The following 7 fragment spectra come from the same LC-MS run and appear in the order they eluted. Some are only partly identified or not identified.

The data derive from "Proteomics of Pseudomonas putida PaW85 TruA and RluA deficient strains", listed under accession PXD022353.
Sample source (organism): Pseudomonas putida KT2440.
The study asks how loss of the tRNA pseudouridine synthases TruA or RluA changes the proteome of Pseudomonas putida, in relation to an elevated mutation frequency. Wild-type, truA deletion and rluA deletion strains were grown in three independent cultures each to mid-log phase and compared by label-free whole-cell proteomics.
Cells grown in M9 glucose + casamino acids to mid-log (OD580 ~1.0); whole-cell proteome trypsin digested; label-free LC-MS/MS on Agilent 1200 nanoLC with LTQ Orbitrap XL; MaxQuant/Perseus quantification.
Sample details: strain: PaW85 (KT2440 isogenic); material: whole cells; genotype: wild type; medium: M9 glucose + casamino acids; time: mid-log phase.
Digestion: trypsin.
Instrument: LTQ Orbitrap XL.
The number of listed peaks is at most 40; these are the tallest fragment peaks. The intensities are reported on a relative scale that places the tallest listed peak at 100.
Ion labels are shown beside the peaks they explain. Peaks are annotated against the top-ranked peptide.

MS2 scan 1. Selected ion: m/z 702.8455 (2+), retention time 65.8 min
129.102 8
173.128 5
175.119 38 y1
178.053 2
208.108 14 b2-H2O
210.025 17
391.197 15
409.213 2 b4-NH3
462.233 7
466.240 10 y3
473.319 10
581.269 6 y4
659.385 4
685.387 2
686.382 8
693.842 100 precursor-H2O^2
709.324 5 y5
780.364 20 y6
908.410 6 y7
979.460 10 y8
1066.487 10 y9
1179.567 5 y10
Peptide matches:
- QPLSAQAQDYQR (prob. 0.99)
Mass error: -2.1 ppm | Cleavages seen: 9 of 11 | Protein: Lysophospholipase (PP_5161, Q88CL9) | Measured neutral mass: 1403.676 Da | Order not fixed by the main ion series: Q1-P2, Y10-Q11

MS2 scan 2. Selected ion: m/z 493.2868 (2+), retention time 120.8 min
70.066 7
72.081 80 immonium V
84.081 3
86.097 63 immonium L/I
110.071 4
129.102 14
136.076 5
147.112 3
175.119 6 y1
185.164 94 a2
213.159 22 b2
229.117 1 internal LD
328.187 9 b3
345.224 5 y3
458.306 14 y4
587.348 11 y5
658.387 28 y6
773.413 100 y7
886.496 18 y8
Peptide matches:
- VLDAELGLR (prob. 0.99)
Mass error: -1.4 ppm | Cleavages seen: 7 of 8 | Protein: 6,7-dihydropteridine reductase (nfnB, Q88K59) | Measured neutral mass: 984.559 Da | Order not fixed by the main ion series: G7-L8

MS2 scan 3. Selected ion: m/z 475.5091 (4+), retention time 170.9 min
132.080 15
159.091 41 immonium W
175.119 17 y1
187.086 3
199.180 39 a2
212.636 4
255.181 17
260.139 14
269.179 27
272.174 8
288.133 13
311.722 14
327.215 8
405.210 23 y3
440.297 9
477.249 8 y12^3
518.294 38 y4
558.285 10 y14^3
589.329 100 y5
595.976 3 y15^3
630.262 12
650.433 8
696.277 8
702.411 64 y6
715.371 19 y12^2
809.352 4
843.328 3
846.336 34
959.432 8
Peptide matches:
- ILGWHDAEFKLAITER (prob. 0.99)
Mass error: +1.2 ppm | Cleavages seen: 8 of 15 | Protein: Carbohydrate-selective porin (oprB-I, Q88P34) | Measured neutral mass: 1898.007 Da | Order not fixed by the main ion series: G3-W4, H5-K10, T14-E15
Likely interfering peptide: GIRLPLTWLSEGC(cam)HEK, 4+, precursor 474.75. Ions: b3 327.215, b4 440.297, y5 630.262, b6 650.433, y7 846.336

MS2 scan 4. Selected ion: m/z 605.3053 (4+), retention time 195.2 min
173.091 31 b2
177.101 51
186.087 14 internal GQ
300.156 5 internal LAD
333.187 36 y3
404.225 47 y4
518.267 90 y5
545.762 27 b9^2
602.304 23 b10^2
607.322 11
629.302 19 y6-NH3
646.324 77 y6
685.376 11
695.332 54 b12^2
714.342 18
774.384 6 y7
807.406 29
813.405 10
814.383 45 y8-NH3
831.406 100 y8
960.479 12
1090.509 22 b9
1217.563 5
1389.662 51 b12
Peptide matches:
- TAEQFVREELADVVGQQNASAR (prob. 0.90)
Mass error: -0.6 ppm | Cleavages seen: 10 of 21 | Protein: Glyceraldehyde-3-phosphate dehydrogenase (gapB, Q88KZ0) | Measured neutral mass: 2417.192 Da | Order not fixed by the main ion series: T1-A2, E3-E9, A11-D12, S20-R22

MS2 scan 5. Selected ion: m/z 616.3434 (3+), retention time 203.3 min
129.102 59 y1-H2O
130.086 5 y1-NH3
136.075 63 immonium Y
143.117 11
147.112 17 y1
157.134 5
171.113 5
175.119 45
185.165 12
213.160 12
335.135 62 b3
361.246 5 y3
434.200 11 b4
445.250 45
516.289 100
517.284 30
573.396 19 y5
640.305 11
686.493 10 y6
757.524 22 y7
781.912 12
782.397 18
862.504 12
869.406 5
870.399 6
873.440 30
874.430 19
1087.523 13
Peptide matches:
- NGYVIEPSTEALVLTLK (prob. 0.90)
Mass error: -0.2 ppm | Cleavages seen: 7 of 16 | Protein: Glycosyl transferase (PP_1786, Q88LZ0) | Measured neutral mass: 1846.008 Da | Order not fixed by the main ion series: N1-Y3, I5-E10, V13-L14, T15-L16

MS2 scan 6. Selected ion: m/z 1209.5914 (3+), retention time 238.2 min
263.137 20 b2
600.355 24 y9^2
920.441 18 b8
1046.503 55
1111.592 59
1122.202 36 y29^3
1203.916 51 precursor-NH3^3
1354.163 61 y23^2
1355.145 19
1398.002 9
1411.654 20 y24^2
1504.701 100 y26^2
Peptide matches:
- YVLDKGEDC(cam)GQNGEAYELSLADRWIISQLQR (prob. 0.60)
Measured neutral mass: 3625.752 Da

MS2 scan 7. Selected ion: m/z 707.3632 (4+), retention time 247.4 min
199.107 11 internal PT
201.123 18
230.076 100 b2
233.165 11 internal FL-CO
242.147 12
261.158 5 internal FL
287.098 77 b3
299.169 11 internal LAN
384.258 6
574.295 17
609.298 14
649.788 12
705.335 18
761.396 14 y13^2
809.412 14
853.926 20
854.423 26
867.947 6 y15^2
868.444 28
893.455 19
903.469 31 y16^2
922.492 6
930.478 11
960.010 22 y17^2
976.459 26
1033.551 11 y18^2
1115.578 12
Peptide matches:
- NDGLPTYFLANVVDDHLM(ox)GITHVLR (prob. 0.90)
Mass error: +2.3 ppm | Cleavages seen: 7 of 24 | Protein: Glutamate--tRNA ligase (gltX, Q88LF6) | Measured neutral mass: 2825.424 Da | Order not fixed by the main ion series: N1-D2, L4-Y7, N11-V12, V13-R25